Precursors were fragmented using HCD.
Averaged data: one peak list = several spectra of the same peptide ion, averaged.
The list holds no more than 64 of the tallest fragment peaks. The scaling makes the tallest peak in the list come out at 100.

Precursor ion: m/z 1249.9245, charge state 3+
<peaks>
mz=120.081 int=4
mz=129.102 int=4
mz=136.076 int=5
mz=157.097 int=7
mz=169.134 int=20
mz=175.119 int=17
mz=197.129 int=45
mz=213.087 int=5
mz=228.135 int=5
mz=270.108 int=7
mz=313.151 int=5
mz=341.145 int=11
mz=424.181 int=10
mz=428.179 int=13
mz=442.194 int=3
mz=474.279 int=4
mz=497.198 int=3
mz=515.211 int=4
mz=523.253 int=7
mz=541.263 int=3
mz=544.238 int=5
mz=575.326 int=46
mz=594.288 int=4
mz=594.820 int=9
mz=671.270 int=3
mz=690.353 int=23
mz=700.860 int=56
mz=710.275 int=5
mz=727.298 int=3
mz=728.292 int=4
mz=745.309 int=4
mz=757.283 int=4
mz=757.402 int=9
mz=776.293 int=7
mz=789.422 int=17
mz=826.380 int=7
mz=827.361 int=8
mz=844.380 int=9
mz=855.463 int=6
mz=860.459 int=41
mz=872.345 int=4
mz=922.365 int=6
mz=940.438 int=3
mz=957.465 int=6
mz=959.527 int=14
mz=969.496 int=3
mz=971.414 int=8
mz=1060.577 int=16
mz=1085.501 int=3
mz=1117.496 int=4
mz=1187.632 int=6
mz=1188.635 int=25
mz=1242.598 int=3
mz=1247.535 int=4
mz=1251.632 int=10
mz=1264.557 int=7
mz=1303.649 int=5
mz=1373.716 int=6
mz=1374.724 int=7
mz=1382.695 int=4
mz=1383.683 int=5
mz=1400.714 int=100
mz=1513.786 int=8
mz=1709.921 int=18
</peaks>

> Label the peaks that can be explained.
120.081 is immonium F, 129.102 is a2, 157.097 is b2, 169.134 is internal PV-CO, 175.119 is y1, 197.129 is internal PV, 213.087 is internal PD, 228.135 is b3, 270.108 is internal PDG, 313.151 is internal PASG, 341.145 is internal PDGA, 428.179 is internal PASGD, 442.194 is internal PDGAT, 474.279 is y4, 515.211 is internal PASGDS, 541.263 is internal PDGATV, 544.238 is b6, 575.326 is y5, 594.820 is y12++, 671.270 is b8-NH3, 690.353 is y6, 700.860 is y14++, 727.298 is b9-H2O, 728.292 is b9-NH3, 745.309 is b9, 757.402 is y15++, 789.422 is y7, 827.361 is b10-NH3, 844.380 is b10, 855.463 is y17++, 860.459 is y8, 940.438 is b11-NH3, 957.465 is b11, 959.527 is y9, 1060.577 is y10, 1117.496 is b12, 1188.635 is y12, 1242.598 is y25++, 1247.535 is b13-NH3, 1264.557 is b13, 1303.649 is y13, 1382.695 is y14-H2O, 1383.683 is y14-NH3, 1400.714 is y14, 1513.786 is y15, 1709.921 is y17

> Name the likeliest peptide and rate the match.
VGANSDGSGVLC[Carbamidomethyl]FPASGDSMEPVIPDGATVAVDTGNKR
Est. probability: 99%

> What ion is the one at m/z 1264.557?
The ion b13 gives the peak at m/z 1264.557; it corresponds to the first 13 residues (VGANSDGSGVLCF), charge 1+.

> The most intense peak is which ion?
For m/z 1400.714, the assignment is y14: the last 14 residues (PDGATVAVDTGNKR), charge 1+.